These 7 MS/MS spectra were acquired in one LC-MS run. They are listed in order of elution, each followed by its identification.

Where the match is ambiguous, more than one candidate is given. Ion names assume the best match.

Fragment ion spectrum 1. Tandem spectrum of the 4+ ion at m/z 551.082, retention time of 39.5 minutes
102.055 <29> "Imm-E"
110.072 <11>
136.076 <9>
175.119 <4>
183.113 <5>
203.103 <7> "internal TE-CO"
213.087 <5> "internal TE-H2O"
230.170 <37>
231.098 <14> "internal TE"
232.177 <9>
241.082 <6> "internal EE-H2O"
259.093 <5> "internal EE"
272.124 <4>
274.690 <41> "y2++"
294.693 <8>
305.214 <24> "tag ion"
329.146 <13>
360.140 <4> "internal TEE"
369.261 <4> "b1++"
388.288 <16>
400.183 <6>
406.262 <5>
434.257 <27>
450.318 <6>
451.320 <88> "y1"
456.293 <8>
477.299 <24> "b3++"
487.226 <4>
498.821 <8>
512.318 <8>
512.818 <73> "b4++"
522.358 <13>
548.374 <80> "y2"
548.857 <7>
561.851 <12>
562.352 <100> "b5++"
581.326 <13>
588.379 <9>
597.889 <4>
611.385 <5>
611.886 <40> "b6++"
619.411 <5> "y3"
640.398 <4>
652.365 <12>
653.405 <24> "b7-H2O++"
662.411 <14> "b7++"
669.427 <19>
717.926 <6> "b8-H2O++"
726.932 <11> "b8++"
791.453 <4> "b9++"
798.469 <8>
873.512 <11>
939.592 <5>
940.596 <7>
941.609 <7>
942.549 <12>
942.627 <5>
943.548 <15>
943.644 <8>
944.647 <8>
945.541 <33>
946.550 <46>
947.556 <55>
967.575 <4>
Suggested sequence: [+304.2071]-K[+304.2071]SEAVVTEEAPK[+304.2071] with an M+1 precursor, secure, 99%
PTMs: a TMTpro tag on the N-terminus, a TMTpro tag on K1 and a TMTpro tag on K12; Calculated monoisotopic mass: 2199.2932 Da; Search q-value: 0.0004; Measured neutral mass: 2200.299 Da (M+1 peak)

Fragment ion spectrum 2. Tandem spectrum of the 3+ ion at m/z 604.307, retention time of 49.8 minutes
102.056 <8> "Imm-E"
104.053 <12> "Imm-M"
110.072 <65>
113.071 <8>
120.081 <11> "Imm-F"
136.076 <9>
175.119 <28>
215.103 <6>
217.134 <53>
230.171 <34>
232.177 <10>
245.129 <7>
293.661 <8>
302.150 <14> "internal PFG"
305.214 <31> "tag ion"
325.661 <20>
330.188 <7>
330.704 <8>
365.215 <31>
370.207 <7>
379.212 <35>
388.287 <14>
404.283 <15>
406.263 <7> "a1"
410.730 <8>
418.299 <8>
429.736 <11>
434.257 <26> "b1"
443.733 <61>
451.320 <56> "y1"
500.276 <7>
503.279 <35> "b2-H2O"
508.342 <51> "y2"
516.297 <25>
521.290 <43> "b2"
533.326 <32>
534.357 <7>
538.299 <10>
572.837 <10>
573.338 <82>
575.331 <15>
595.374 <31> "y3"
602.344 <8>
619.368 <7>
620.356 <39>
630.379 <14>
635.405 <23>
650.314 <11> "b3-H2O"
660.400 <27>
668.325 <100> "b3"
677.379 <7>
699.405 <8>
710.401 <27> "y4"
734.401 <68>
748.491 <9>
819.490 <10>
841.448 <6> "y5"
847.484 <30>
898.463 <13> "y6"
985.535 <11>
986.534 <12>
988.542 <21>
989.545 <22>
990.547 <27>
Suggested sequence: [+304.2071]-ESM[+15.9949]PFGMDSGK[+304.2071] with an M+1 precursor, secure, 99%
PTMs: a TMTpro tag on the N-terminus, oxidation on M3 and a TMTpro tag on K11; Calculated monoisotopic mass: 1808.8934 Da; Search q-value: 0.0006; Measured neutral mass: 1809.899 Da (M+1 peak)

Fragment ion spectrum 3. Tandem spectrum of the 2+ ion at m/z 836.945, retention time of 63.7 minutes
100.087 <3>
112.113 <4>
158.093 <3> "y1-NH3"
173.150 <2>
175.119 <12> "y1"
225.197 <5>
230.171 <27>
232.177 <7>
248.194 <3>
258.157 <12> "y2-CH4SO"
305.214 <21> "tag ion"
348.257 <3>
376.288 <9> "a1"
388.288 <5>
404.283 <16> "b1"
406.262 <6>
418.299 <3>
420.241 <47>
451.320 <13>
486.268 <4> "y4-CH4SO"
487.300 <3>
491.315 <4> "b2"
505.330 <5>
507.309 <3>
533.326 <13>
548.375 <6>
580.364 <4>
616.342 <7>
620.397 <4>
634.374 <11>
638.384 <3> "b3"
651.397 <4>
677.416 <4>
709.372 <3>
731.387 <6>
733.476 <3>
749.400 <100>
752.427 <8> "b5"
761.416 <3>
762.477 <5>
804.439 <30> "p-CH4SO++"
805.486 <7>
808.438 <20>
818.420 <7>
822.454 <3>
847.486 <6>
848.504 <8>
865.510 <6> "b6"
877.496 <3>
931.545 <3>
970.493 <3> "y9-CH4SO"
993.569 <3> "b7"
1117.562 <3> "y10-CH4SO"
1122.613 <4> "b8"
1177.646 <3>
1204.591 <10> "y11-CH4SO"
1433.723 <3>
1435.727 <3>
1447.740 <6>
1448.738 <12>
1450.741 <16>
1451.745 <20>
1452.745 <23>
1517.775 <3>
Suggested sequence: [+304.2071]-VSFGGLQEVEM[+15.9949]R with an M+1 precursor, probable, 85%; none of these, outside chance, 15%
PTMs: a TMTpro tag on the N-terminus and oxidation on M11; Calculated monoisotopic mass: 1670.8622 Da; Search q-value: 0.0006; Measured neutral mass: 1671.875 Da (M+1 peak)

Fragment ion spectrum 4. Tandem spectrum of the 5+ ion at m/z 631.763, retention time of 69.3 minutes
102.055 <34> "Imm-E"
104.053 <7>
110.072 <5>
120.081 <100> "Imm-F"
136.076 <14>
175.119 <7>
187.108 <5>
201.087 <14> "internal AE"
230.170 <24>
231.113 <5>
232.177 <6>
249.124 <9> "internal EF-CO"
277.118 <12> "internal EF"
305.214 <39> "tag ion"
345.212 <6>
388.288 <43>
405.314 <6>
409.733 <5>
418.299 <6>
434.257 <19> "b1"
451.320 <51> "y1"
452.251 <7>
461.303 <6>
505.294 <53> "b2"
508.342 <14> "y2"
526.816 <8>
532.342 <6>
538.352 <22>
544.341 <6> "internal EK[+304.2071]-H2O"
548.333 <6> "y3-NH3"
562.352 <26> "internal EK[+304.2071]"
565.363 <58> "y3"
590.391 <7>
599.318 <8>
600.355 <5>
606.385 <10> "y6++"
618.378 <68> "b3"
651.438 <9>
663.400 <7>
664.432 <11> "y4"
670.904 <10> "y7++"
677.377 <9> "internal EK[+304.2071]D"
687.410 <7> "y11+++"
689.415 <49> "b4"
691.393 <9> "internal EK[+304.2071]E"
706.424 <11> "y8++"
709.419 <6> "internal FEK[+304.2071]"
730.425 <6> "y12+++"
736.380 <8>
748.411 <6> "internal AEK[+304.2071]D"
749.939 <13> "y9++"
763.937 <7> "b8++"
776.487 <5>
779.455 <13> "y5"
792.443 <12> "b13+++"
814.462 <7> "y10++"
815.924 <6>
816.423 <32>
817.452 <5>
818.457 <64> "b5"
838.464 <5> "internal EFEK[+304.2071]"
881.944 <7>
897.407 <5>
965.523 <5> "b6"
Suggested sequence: [+304.2071]-EALAEFEK[+304.2071]ESAEK[+304.2071]DVGGK[+304.2071] with an M+1 precursor, secure, 99%
PTMs: a TMTpro tag on the N-terminus, a TMTpro tag on K8, a TMTpro tag on K13 and a TMTpro tag on K18; Calculated monoisotopic mass: 3152.7711 Da; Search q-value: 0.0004; Measured neutral mass: 3153.779 Da (M+1 peak)

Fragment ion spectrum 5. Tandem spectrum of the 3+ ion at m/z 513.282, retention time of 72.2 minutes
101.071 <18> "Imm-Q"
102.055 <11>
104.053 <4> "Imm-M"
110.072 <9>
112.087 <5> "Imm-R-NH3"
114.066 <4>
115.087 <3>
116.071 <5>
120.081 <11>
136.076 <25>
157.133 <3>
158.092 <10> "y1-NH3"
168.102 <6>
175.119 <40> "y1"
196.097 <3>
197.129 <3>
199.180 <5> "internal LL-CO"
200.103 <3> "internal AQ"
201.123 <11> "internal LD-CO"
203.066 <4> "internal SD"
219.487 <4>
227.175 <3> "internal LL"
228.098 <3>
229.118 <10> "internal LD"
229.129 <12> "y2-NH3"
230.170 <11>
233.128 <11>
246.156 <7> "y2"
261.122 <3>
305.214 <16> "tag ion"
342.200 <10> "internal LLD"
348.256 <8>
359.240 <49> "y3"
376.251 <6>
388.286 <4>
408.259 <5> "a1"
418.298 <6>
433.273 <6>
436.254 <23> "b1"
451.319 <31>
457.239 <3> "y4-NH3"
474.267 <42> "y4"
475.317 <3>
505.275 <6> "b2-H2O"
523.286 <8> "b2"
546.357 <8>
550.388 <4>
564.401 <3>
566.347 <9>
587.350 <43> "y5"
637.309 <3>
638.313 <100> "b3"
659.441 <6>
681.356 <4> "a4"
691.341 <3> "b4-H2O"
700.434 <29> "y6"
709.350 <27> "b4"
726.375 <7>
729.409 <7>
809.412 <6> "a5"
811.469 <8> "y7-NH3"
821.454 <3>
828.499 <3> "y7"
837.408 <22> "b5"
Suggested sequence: [+304.2071]-MSDAQLLDIAR with an M+1 precursor, secure, 99%
PTMs: a TMTpro tag on the N-terminus; Calculated monoisotopic mass: 1535.8302 Da; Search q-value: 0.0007; Measured neutral mass: 1536.824 Da (M+1 peak)

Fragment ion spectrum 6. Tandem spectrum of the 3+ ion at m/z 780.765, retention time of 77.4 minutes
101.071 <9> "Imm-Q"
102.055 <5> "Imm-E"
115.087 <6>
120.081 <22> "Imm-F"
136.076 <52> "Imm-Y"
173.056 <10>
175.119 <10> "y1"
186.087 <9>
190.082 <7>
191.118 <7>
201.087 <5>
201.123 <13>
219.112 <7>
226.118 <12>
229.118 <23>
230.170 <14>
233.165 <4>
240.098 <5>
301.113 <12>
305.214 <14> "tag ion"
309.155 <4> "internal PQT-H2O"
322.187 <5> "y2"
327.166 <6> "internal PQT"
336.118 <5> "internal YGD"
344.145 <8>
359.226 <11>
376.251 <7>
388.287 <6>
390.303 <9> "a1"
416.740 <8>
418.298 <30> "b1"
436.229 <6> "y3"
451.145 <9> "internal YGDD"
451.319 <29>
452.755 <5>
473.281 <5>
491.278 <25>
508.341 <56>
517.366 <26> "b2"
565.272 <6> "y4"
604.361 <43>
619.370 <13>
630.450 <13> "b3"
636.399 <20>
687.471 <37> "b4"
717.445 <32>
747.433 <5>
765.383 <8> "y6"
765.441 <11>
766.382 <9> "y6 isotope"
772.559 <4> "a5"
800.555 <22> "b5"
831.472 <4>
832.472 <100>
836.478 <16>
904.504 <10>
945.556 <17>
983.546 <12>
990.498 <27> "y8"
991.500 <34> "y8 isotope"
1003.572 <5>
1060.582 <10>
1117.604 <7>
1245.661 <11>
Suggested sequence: [+304.2071]-IVIGLYGDDVPQTVENFR with an M+1 precursor, probable, 90%
PTMs: a TMTpro tag on the N-terminus; Calculated monoisotopic mass: 2338.2494 Da; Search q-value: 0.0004; Protein match: Photosynthetic NDH subunit of lumenal location 5, chloroplastic (PNSL5, Q9ASS6); Location: 109-126; Taxon: Arabidopsis thaliana; Measured neutral mass: 2339.273 Da (M+1 peak)

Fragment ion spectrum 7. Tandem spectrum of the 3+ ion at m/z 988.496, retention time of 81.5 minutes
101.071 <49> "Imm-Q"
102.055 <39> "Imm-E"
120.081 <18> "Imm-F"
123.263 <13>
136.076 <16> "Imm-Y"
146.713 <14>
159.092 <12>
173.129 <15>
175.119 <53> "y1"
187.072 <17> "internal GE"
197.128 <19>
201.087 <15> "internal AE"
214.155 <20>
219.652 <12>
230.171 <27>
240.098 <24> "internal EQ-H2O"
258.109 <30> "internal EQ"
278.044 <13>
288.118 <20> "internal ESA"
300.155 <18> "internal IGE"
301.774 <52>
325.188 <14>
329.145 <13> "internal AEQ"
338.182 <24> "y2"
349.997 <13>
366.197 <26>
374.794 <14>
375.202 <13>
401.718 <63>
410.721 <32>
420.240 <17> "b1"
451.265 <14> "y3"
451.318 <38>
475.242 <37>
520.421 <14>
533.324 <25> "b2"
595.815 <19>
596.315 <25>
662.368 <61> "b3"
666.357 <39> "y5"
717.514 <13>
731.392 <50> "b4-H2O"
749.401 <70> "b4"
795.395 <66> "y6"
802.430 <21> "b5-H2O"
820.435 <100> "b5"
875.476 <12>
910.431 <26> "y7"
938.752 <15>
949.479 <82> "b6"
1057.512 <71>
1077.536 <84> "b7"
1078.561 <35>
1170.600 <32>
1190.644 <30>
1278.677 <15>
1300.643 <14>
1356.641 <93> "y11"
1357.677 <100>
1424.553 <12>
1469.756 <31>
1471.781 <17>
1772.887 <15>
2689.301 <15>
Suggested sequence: [+304.2071]-DLESAEQLSSQIGELFDESQIYR with an M+2 precursor, secure, 98%
PTMs: a TMTpro tag on the N-terminus; Calculated monoisotopic mass: 2960.4576 Da; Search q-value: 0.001; Measured neutral mass: 2962.466 Da (M+2 peak)

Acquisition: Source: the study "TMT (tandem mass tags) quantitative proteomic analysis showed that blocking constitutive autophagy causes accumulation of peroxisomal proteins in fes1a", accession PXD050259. Sampled organism(s): Arabidopsis thaliana. Recorded for this sample: material: seedlings; medium: MS solid medium. The proteins were cleaved with trypsin. Run on Q Exactive HF, fragmented with HCD.